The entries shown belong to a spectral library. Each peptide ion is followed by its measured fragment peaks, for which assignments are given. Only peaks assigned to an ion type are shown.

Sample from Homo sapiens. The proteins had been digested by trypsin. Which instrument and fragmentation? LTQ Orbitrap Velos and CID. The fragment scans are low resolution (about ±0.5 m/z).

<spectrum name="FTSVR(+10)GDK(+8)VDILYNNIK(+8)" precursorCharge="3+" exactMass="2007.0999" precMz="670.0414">
<x>496.3 754.5 772.4 871.0 880.6 885.5 909.5 1000.4 1001.4</x>
<I>32 27 100 28 40 50 31 44 31</I>
<label>"y4" "y6-H2O" "y6" "b15^2" "y15^2" "y7" "b8" "y8" "y8+i"</label>
</spectrum>
Conf.: firm, 99%

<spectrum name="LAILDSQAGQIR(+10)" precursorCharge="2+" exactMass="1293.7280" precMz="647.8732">
<x>298.3 483.3 484.2 499.4 526.2 554.3 555.5 595.4 682.4 741.4 769.4 770.4 812.5 884.5 885.4 997.5 998.5 1110.5</x>
<I>27 57 14 14 12 64 31 13 29 12 47 23 14 100 36 66 30 20</I>
<label>"y2 or b3" "y4" "y4+i" "y9^2" "b5" "y5" "y5+i" "b6-H2O" "y6" "b7" "y7" "y7+i" "b8" "y8" "y8+i" "y9" "y9+i" "y10 or b11"</label>
</spectrum>
Conf.: firm, 99%